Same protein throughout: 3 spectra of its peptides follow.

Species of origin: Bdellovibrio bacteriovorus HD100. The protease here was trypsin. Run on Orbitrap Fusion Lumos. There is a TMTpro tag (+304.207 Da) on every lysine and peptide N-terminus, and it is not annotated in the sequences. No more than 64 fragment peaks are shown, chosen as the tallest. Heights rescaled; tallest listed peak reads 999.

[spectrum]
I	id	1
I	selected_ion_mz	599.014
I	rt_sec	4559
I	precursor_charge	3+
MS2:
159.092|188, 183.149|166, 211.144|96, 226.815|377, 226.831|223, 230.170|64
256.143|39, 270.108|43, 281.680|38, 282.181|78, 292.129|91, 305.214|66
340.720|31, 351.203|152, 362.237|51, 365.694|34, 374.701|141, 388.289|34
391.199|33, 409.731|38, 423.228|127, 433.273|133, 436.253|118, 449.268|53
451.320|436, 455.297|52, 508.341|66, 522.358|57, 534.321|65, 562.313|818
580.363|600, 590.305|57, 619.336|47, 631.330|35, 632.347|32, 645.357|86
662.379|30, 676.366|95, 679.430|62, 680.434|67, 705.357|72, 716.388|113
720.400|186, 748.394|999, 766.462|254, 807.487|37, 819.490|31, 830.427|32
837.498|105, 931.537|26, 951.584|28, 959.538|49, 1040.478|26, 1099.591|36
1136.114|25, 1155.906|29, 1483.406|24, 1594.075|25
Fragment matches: 451.32 (y1); 580.36 (y2); 679.43 (y3); 766.46 (y4); 837.50 (y5); 362.24 (b1); 433.27 (b2); 562.31 (b3); 748.39 (b4); 281.68 (y2-H2O(2+)); 819.49 (y5-H2O); 534.32 (a3); 720.40 (a4); 183.15 (PL-CO internal); 211.14 (PL internal); 282.18 (PLA internal); 159.09 (imm. W); 305.21 (cleaved tag)
Putative peptide: GAEWPLASVEK
P(correct): 99%

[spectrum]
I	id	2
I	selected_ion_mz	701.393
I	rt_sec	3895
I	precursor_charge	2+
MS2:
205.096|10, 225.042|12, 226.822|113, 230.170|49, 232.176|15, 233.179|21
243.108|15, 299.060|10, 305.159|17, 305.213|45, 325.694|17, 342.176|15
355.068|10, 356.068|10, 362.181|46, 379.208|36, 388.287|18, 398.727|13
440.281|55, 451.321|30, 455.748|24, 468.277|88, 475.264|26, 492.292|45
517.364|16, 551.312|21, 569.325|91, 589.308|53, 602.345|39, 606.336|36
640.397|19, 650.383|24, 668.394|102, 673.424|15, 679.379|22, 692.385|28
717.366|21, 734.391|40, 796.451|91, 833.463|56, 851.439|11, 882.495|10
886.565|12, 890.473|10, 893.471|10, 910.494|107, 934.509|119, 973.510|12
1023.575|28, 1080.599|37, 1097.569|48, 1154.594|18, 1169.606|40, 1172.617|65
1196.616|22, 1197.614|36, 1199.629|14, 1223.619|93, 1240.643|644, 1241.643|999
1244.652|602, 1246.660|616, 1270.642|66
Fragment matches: 379.21 (y3); 492.29 (y4); 606.34 (y5); 734.39 (y6); 833.46 (y7); 934.51 (y8); 468.28 (b1); 569.33 (b2); 668.39 (b3); 796.45 (b4); 910.49 (b5); 1023.58 (b6); 1080.60 (b7); 305.16 (y2-NH3); 362.18 (y3-NH3); 475.26 (y4-NH3); 589.31 (y5-NH3); 717.37 (y6-NH3); 551.31 (b2-H2O); 650.38 (b3-H2O); 893.47 (b5-NH3); 440.28 (a1); 640.40 (a3); 882.50 (a5); 692.39 (prec-H2O(2+)); 342.18 (VQN internal); 305.21 (cleaved tag)
Putative peptide: YTVQNLGFR
P(correct): 99%

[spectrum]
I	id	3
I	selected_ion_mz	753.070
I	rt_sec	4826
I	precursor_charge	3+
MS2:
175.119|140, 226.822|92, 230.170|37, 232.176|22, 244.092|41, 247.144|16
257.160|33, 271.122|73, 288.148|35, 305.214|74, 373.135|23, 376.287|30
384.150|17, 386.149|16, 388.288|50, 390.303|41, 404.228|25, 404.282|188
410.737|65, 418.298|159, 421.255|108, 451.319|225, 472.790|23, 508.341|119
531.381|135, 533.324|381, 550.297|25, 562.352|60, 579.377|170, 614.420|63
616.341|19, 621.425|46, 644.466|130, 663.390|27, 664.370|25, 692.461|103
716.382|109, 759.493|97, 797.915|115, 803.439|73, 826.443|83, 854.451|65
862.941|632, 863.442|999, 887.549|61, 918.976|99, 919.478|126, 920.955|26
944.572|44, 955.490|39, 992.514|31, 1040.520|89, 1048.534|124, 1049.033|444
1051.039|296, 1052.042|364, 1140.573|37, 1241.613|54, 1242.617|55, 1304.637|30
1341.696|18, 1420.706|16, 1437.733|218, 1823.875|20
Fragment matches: 175.12 (y1); 421.26 (y3); 550.30 (y4); 826.44 (y6); 955.49 (y7); 1140.57 (y9); 1241.61 (y10); 1437.73 (y12); 862.94 (y14(2+)); 418.30 (b1); 533.32 (b2); 664.37 (b3); 410.74 (b4(2+)); 616.34 (b8(2+)); 716.38 (b10(2+)); 797.92 (b11(2+)); 854.45 (b12(2+)); 918.98 (b13(2+)); 992.51 (b14(2+)); 257.16 (y2-NH3); 404.23 (y3-NH3); 1420.71 (y12-NH3); 803.44 (b4-NH3); 390.30 (a1); 305.21 (cleaved tag); 863.44 (y14(2+) M+1); 919.48 (b13(2+) M+1); 1242.62 (y10 M+1)
Putative peptide: IDMRPVTNAEYLEFVR
P(correct): 99%
Probable second peptide in the scan: ILIDQGTQDEFLQK (3+), giving 451.32 (y1); 531.38 (b2); 579.38 (y2); 644.47 (b3); 692.46 (y3); 759.49 (b4); 887.55 (b5); 944.57 (b6)

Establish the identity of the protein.
Sulfatase-modifying factor enzyme-like domain-containing protein (Bd2607, Q6MK09).

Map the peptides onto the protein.
IDMRPVTNAEYLEFVR (50-65), GAEWPLASVEK (154-164), YTVQNLGFR (236-244).

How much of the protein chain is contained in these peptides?
Coverage: 36 of 247 residues, 15%.